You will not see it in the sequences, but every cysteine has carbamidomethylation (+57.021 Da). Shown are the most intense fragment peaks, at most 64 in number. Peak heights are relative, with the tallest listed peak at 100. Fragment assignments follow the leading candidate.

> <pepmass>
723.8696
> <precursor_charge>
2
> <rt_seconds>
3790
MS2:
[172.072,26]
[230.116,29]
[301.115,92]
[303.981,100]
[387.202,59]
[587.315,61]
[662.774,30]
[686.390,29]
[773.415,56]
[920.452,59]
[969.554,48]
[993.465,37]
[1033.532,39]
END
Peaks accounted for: 387.20 (y3) | 587.32 (y5) | 686.39 (y6) | 773.42 (y7) | 920.45 (y8) | 1033.53 (y9) | 172.07 (b2) | 301.12 (b3)
Proposed peptides:
  NGEIIM[Oxidation]SVSLPDR, probability 99%
PTMs: oxidation on M6 | Monoisotopic mass: 1445.7184 Da | Mass error: +4.3 ppm | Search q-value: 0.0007 | Taxon: Danio rerio | Measured neutral mass: 1445.725 Da | Residues the ladder does not order: N1-G2, S9-L10, P11-R13

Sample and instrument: Taxon: Danio rerio. The sample: material: photoreceptor outer segments (retina); genotype: wild type sibling; time: adult, 5 months; extract: sucrose gradient enriched outer segments. The peptides result from digestion with trypsin. Mass spectrometer Q Exactive HF, fragmentation HCD.